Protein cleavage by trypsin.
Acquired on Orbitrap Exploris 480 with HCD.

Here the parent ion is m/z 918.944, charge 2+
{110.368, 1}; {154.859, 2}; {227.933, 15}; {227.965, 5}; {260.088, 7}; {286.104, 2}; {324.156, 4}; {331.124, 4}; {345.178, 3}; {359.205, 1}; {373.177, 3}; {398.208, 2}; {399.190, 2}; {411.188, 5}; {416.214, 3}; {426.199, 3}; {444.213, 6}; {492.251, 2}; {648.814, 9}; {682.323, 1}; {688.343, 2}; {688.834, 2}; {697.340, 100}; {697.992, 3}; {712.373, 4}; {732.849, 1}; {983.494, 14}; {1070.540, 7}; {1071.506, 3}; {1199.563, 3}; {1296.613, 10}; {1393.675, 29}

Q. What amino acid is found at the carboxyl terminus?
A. R, that is, arginine.

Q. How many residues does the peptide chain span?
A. It contains 19 residues.

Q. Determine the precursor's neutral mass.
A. With 1.00728 as the proton mass, (m/z − 1.00728) × 2 = 1835.873 Da.

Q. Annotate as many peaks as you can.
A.
y3 +SPR	359.205
y7	712.373
y10 +PSS	983.494
y10++	492.251
y11 +S	1070.540
y12 +E	1199.563
y13 +P	1296.613
y13++	648.814
y14 +P	1393.675
y14++	697.340
y15++ +A	732.849
b3 +SGD	260.088
b4 +L	373.177
b5 +A	444.213
y14-H2O++	688.343
y14-NH3++	688.834
b5-H2O	426.199
a4	345.178
a5	416.214
int PPE	324.156
int PPES	411.188

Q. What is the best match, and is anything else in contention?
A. SGDLAPPESPSSPGQASPR (prob. 99%)

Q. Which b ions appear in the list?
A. b3, b4 and b5.

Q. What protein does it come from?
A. Spermatogenesis-associated protein 2-like protein (Spata2l, Q8BNN1, Mus musculus), residues 318 to 336.